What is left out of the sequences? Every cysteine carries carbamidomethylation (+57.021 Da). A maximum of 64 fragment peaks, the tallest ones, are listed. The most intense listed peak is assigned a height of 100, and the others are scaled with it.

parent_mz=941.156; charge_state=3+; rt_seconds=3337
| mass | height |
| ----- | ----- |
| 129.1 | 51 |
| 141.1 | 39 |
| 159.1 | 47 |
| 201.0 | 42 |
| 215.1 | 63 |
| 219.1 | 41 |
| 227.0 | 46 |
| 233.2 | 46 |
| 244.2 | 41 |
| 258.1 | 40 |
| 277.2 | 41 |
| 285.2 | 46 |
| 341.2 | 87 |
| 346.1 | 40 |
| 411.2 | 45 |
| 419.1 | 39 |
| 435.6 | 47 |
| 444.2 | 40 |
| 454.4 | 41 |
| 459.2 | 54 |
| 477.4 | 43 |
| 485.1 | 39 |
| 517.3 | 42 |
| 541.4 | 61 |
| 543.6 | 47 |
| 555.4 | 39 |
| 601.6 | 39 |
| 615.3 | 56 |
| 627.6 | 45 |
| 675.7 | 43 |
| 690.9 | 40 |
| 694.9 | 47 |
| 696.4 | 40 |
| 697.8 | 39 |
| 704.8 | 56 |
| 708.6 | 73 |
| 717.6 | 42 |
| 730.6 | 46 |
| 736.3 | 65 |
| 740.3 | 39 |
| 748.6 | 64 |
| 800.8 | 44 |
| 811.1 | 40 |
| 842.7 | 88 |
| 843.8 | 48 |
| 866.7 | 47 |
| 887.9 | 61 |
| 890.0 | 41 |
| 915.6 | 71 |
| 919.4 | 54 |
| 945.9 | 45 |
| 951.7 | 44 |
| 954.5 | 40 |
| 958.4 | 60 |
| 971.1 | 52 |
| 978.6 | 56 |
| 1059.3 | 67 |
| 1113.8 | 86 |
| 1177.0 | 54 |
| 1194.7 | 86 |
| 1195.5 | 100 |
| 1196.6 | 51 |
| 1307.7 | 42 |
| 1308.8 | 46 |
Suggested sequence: KAMLQDISILTGGSVISEELAM[+15.9949]ELEK
Certainty: fairly high
Formula: C121H209N29O43S2 | Calculated mass: 2820.4500 Da | Backbone bonds with an ion: 6 of 25 | From protein: Chaperonin GroEL (groEL, P25750) | Observed mass: 2820.446 Da | Residues the ladder does not order: K1-L10, T11-S14, S17-E18, E19-L20, A21-K26
Matched peaks: 1194.7 y10, 1113.8 b10, 708.6 b14^2, 736.3 y6, 978.6 y8, 1307.7 y11

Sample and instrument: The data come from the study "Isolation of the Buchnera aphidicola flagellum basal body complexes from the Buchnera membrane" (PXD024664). Taxon: Buchnera aphidicola str. APS (Acyrthosiphon pisum). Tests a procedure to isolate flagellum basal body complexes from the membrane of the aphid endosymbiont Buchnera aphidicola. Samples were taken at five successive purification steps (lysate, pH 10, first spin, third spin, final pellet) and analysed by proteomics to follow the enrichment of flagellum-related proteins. Sample details: strain: APS (symbiont of Acyrthosiphon pisum); material: Buchnera cells isolated from pea aphids; host: Acyrthosiphon pisum line LSR1, 4th instar. Digestion of the proteins employed trypsin. Instrument of acquisition: Orbitrap Fusion. The fragment scans are low resolution (about ±0.5 m/z).